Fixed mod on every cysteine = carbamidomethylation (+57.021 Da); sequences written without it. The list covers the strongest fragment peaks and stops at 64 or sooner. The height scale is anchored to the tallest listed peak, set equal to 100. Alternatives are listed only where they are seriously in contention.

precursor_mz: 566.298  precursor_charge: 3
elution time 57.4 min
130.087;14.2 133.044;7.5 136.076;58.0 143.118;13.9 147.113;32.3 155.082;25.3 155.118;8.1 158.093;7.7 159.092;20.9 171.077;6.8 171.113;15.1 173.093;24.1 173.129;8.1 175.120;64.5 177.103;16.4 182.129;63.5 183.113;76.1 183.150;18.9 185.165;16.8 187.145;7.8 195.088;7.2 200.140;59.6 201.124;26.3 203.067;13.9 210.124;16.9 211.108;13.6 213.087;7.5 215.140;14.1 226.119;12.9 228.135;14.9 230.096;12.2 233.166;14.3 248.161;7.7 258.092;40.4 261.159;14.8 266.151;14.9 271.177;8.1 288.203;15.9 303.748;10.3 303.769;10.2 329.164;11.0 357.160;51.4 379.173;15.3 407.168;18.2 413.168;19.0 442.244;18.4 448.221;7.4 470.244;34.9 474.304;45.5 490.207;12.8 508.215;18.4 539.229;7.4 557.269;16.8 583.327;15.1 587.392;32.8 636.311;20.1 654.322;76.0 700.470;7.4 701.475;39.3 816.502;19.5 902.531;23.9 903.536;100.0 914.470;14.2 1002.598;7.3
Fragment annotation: {"130.087": "y(1)-NH3", "133.044": "imm. C(cam)", "147.113": "y(1)", "173.093": "a(2)", "248.161": "y(2)", "442.244": "y(4)", "539.229": "b(5)-H2O", "557.269": "y(5)", "636.311": "y(6)-H2O", "654.322": "y(6)", "914.470": "y(8)"}
Possible identities: {"EAPCVLIFIPDGHTK": "90%"}
Modified residues: only the fixed ones; Elemental formula: C77H121N19O22S; Cleavages seen: 6 of 14; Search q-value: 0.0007; Order taken from the database: E1-I7, F8-I9, G12-H13

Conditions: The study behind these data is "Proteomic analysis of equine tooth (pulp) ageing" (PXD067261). Derived from Equus caballus. The sample: material: dental pulp of cheek tooth; extract: guanidine hydrochloride extract. The digest was prepared with trypsin. Run on Q Exactive HF.